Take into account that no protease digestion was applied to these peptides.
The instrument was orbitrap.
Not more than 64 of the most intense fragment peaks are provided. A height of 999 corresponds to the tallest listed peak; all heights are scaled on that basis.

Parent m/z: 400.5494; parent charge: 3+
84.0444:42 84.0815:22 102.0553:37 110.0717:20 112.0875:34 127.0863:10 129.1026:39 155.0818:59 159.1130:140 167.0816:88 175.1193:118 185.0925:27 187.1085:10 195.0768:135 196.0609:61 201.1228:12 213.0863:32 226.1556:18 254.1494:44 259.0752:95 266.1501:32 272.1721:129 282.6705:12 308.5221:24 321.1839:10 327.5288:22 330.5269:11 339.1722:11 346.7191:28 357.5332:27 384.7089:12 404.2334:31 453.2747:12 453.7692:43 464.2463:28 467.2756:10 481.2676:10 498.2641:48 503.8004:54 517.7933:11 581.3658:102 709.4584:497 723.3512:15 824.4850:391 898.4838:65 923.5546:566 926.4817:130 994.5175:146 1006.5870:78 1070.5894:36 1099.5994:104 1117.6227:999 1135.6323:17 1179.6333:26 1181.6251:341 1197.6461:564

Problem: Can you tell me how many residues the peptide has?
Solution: The peptide is 9 residues long.

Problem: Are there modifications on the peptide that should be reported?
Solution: Yes, the peptide is modified: oxidation on M2.

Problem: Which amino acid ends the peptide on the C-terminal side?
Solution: Arginine, symbol R.

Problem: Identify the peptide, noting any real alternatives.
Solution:
1) EM(ox)VDKHIRR (99%)

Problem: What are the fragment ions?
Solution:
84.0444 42 immonium E-18
84.0815 22 immonium K-17
102.0553 37 a1
110.0717 20 immonium H
112.0875 34 immonium R-17
127.0863 10 none
129.1026 39 none
155.0818 59 none
159.1130 140 none
167.0816 88 none
175.1193 118 y1
185.0925 27 none
187.1085 10 none
195.0768 135 none
196.0609 61 none
201.1228 12 none
213.0863 32 b2-64
226.1556 18 none
254.1494 44 none
259.0752 95 b2-18
266.1501 32 none
272.1721 129 none
282.6705 12 y4-17^2+
308.5221 24 y7^3+
321.1839 10 none
327.5288 22 none
330.5269 11 none
339.1722 11 none
346.7191 28 y5-17^2+
357.5332 27 y8^3+
384.7089 12 none
404.2334 31 y6-17^2+
453.2747 12 y7-18^2+
453.7692 43 y7-17^2+
464.2463 28 none
467.2756 10 none
481.2676 10 none
498.2641 48 none
503.8004 54 none
517.7933 11 none
581.3658 102 y4
709.4584 497 y5
723.3512 15 none
824.4850 391 y6
898.4838 65 none
923.5546 566 y7
926.4817 130 none
994.5175 146 none
1006.5870 78 y8-64
1070.5894 36 y8
1099.5994 104 none
1117.6227 999 none
1135.6323 17 none
1179.6333 26 none
1181.6251 341 none
1197.6461 564 none